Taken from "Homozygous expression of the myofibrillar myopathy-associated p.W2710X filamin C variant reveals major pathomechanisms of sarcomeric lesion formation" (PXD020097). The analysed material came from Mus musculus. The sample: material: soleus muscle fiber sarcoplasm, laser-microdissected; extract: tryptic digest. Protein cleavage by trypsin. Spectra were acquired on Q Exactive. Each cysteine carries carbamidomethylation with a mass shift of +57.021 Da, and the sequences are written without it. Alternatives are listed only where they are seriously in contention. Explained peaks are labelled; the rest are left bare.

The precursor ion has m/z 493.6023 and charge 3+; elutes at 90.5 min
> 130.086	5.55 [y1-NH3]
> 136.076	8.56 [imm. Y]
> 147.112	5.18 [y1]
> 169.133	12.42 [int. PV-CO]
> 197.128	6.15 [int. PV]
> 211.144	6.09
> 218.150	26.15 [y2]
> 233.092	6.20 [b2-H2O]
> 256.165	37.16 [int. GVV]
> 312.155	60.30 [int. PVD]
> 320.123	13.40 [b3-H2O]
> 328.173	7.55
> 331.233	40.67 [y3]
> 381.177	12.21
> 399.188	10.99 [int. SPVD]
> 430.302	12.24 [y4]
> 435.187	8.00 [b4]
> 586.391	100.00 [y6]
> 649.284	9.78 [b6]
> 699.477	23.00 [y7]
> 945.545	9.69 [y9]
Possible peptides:
* YSSPVDMLGVVLAK, 99%
Modified residues: none
Chemical formula: C67H111N15O20S
Error: +0.0 ppm
Bonds covered: 9 of 13
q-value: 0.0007
Stretches of unproven order: Y1-P4, G9-V10